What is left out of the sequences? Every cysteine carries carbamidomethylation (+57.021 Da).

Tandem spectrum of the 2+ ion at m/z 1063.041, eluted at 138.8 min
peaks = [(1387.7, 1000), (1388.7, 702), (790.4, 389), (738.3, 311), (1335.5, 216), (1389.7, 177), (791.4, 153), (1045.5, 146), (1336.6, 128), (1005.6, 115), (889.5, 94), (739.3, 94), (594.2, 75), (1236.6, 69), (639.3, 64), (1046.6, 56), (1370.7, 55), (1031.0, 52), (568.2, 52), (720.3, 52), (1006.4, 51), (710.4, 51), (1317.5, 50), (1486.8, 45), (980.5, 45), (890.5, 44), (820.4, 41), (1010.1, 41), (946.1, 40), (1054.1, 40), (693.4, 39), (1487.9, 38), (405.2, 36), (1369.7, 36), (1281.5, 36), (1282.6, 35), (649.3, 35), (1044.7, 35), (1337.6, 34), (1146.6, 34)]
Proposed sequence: YAFADAVPSGTGVVPVWNFK
Probability correct: 0.99
Theoretical neutral mass: 2124.0680 Da
Backbone bonds with an ion: 10 of 19
Source protein: Egal-1 winged helix domain-containing protein (CGI_10015984, K1R391)
Protein positions: 474-493
Order taken from the database: Y1-A2, F3-D5, P8-G10, G12-V13, W17-K20
Assigned peaks:
- b5, 568.2
- y4, 594.2
- b6, 639.3
- y5, 693.4
- a7, 710.4
- b7-H2O, 720.3
- b7, 738.3
- b7 iso1, 739.3
- y6, 790.4
- y6 iso1, 791.4
- y7, 889.5
- y7 iso1, 890.5
- y18++, 946.1
- y9, 1045.5
- y9 iso1, 1046.6
- p-H2O++, 1054.1
- y10, 1146.6
- b13, 1236.6
- b14-H2O, 1317.5
- b14, 1335.5
- b14 iso1, 1336.6
- y13-H2O, 1369.7
- y13-NH3, 1370.7
- y13, 1387.7
- y13 iso1, 1388.7
- y14, 1486.8
- y14 iso1, 1487.9

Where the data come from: The sample was sourced from Magallana gigas. The sample: material: gill mitochondria; extract: phosphoprotein-enriched mitochondrial proteins. Enzyme used for proteolysis: trypsin. Fragmentation mode: CID. Expect fragment mass errors of up to 0.5 m/z.